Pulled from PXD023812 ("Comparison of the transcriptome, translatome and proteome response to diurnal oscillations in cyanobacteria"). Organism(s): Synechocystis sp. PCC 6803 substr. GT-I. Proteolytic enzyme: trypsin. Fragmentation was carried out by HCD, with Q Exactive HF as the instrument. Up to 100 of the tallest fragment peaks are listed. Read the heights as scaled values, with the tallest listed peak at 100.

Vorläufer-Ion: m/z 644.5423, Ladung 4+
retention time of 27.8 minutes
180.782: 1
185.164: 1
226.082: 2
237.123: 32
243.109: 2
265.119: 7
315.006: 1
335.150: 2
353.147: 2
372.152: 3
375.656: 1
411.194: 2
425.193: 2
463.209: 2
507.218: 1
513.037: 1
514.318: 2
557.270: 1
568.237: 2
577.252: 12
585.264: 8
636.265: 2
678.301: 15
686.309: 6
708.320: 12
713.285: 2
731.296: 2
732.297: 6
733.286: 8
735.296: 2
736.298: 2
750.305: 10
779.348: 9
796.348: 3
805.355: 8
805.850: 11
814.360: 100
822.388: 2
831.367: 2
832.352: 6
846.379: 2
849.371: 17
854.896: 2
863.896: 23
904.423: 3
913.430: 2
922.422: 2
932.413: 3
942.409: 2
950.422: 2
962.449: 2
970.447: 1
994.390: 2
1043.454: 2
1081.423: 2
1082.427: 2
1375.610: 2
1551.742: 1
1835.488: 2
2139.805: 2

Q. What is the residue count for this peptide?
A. 22 residues long.

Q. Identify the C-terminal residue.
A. Arginine, i.e. R.

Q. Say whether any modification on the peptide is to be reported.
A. Affirmative: carbamidomethylation on C21.

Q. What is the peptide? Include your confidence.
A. TYGGQENVVPDRTDTYTTNQC[Carbamidomethyl]R - 0.99

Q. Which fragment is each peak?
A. 335.150 y2; 463.209 y3; 577.252 y4; 678.301 y5; 779.348 y6; 942.409 y7; 1043.454 y8; 708.320 y11++; 814.360 y13++; 863.896 y14++; 913.430 y15++; 970.447 y16++; 265.119 b2; 507.218 b5; 636.265 b6; 750.305 b7; 849.371 b8; 805.355 y13-H2O++; 805.850 y13-NH3++; 854.896 y14-H2O++; 904.423 y15-H2O++; 732.297 b7-H2O; 733.286 b7-NH3; 831.367 b8-H2O; 832.352 b8-NH3; 237.123 a2; 243.109 int NQ; 372.152 int QEN; 585.264 int PDRTD; 686.309 int PDRTDT

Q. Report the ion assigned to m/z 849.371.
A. m/z 849.371 is identified as b8, representing the first 8 residues (TYGGQENV), charge 1+.

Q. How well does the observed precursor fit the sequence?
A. The error is -0.2 ppm, given a calculated m/z of 644.5424.

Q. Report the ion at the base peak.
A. m/z 814.360 is identified as y13++, representing the last 13 residues (PDRTDTYTTNQCR), charge 2+.